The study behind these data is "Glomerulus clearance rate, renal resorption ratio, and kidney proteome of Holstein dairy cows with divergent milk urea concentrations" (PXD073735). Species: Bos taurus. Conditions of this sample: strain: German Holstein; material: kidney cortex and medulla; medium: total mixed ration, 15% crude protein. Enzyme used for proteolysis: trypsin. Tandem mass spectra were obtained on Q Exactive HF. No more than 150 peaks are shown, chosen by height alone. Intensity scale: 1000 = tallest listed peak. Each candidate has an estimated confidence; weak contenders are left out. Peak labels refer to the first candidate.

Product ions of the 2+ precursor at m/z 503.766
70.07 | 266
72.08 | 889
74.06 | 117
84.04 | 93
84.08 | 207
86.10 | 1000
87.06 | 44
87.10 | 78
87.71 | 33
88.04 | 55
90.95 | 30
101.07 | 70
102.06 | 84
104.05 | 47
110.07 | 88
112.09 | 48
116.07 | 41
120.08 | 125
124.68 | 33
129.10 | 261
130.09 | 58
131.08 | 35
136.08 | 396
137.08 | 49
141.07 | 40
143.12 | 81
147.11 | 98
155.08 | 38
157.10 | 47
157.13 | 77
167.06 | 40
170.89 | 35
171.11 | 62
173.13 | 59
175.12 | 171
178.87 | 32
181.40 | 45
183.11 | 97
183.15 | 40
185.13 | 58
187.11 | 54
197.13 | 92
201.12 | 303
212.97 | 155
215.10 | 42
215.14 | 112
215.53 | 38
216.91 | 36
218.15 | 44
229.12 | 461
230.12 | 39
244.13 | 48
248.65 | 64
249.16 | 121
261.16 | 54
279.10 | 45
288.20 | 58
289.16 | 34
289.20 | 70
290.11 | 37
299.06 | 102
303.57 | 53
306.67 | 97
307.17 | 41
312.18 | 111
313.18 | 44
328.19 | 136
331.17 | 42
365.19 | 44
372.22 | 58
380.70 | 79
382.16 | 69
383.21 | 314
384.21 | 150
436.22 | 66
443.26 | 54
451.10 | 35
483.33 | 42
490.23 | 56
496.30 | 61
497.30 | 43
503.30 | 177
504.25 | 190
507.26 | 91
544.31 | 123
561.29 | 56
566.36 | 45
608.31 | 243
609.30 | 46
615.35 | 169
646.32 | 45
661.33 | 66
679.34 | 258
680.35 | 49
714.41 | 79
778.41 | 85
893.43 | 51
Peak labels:
147.11,y1 +K
218.15,y2 +A
365.19,y3 +M(ox)
436.22,y4 +A
507.26,y5 +A
608.31,y6 +T
679.34,y7 +A
778.41,y8 +V
893.43,y9 +D
229.12,b2 +LD
328.19,b3 +V
129.10,y1-18
130.09,y1-17
372.22,y4-64
443.26,y5-64
490.23,y5-17
544.31,y6-64
615.35,y7-64
661.33,y7-18
331.17,y7-18^2
714.41,y8-64
380.70,y8-18^2
201.12,a2
143.12,int(VA-28)
171.11,int(VA)
187.11,int(DV-28)
215.10,int(DV)
244.13,int(ATA)
72.08,imm(V)
74.06,imm(T)
84.08,imm(K-17)
86.10,imm(L/I)
88.04,imm(D)
104.05,imm(M)
87.10,imm(L/I) 13C
230.12,b2 13C
609.30,y6 13C
680.35,y7 13C
Sequences that fit:
* LDVATAAM(ox)AK (99%)
Modified residues: oxidation on M8 | Theoretical neutral mass: 1005.5165 Da | Intensity explained: 54% | Backbone bonds with an ion: 9 of 9 | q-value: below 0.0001 | Organism: Bos taurus | Neutral mass: 1005.517 Da